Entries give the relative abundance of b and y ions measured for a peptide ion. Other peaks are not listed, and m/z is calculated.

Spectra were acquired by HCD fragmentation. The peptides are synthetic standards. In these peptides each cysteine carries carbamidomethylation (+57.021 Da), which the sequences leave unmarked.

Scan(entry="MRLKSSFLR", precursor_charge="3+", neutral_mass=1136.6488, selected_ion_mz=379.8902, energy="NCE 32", data={175.119: (100, "y1"), 201.120: (6, "b3++"), 218.139: (4, "y3++"), 288.149: (52, "b2"), 288.203: (61, "y2"), 308.684: (15, "b5++"), 352.200: (4, "b6++"), 369.219: (7, "y6++"), 401.233: (13, "b3"), 435.271: (54, "y3"), 503.811: (11, "y8++"), 522.303: (74, "y4"), 529.328: (41, "b4"), 609.336: (61, "y5"), 737.430: (4, "y6")})

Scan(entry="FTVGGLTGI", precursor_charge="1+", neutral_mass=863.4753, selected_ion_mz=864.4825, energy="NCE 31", data={132.102: (11, "y1"), 189.123: (23, "y2"), 249.123: (45, "b2"), 290.171: (100, "y3"), 403.255: (16, "y4"), 405.213: (15, "b4"), 462.235: (34, "b5"), 517.298: (29, "y6"), 575.319: (27, "b6"), 616.366: (29, "y7"), 676.366: (29, "b7"), 733.388: (22, "b8")})

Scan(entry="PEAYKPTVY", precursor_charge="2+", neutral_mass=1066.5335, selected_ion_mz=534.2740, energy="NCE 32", data={182.081: (70, "y1"), 227.103: (100, "b2"), 281.150: (24, "y2"), 298.140: (54, "b3"), 343.679: (4, "b6++"), 382.197: (2, "y3"), 394.203: (11, "b7++"), 421.226: (12, "y7++"), 443.737: (22, "b8++"), 461.203: (26, "b4"), 479.250: (98, "y4"), 589.298: (32, "b5"), 607.345: (24, "y5"), 686.351: (5, "b6"), 770.408: (15, "y6"), 787.398: (14, "b7"), 841.445: (43, "y7"), 886.467: (19, "b8"), 970.488: (35, "y8")})

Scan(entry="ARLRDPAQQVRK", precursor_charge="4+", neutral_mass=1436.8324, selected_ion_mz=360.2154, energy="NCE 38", data={147.113: (3, "y1"), 204.791: (6, "b5+++"), 228.146: (5, "b2"), 249.169: (17, "b4++"), 303.214: (7, "y2"), 306.682: (100, "b5++"), 355.209: (20, "b6++"), 390.727: (9, "b7++"), 402.282: (7, "y3"), 454.757: (5, "b8++"), 497.331: (2, "b4"), 530.341: (8, "y4"), 612.358: (2, "b5"), 658.399: (3, "y5"), 729.437: (2, "y6")})

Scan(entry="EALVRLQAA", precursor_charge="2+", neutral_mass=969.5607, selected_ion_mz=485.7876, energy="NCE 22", data={161.092: (100, "y2"), 201.087: (41, "b2"), 289.151: (14, "y3"), 314.171: (18, "b3"), 385.748: (24, "y7++"), 405.745: (28, "b7++"), 413.239: (14, "b4"), 441.264: (42, "b8++"), 558.336: (63, "y5"), 569.341: (12, "b5"), 657.404: (63, "y6"), 770.488: (43, "y7"), 810.483: (30, "b7")})

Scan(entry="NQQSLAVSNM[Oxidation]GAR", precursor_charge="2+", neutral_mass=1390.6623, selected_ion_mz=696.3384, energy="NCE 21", data={175.119: (6, "y1"), 243.109: (53, "b2"), 246.156: (1, "y2"), 303.178: (7, "y3"), 371.167: (32, "b3"), 450.213: (5, "y4"), 458.199: (22, "b4"), 511.258: (2, "y10++"), 564.256: (18, "y5"), 571.283: (16, "b5"), 575.288: (15, "y11++"), 639.317: (9, "y12++"), 642.321: (27, "b6"), 651.288: (100, "y6"), 741.389: (27, "b7"), 750.356: (59, "y7"), 821.393: (79, "y8"), 828.421: (4, "b8"), 934.477: (22, "y9"), 1021.510: (40, "y10"), 1089.499: (2, "b10"), 1149.568: (31, "y11"), 1217.558: (2, "b12")})

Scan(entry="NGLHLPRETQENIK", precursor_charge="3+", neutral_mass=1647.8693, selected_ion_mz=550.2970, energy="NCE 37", data={147.113: (79, "y1"), 172.072: (79, "b2"), 260.197: (25, "y2"), 285.156: (31, "b3"), 374.240: (10, "y3"), 422.215: (27, "b4"), 503.282: (8, "y4"), 509.270: (4, "y8++"), 509.775: (4, "b9++"), 535.299: (16, "b5"), 557.796: (100, "y9++"), 573.804: (10, "b10++"), 614.338: (84, "y10++"), 631.341: (4, "y5"), 638.326: (42, "b11++"), 682.868: (79, "y11++"), 695.347: (25, "b12++"), 732.389: (4, "y6"), 739.410: (8, "y12++"), 767.920: (10, "y13++"), 861.431: (5, "y7"), 1018.543: (3, "b9"), 1114.585: (43, "y9"), 1227.669: (3, "y10"), 1275.644: (9, "b11"), 1389.687: (2, "b12")})

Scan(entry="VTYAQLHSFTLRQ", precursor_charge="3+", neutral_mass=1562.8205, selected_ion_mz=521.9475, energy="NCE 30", data={147.076: (12, "y1"), 201.123: (27, "b2"), 303.178: (3, "y2"), 416.262: (2, "y3"), 444.738: (14, "y7++"), 501.280: (7, "y8++"), 517.309: (6, "y4"), 565.309: (11, "y9++"), 600.828: (44, "y10++"), 664.378: (7, "y5"), 682.359: (100, "y11++"), 732.883: (63, "y12++"), 751.410: (26, "y6"), 888.469: (27, "y7"), 1001.553: (9, "y8"), 1129.611: (2, "y9"), 1200.648: (2, "y10")})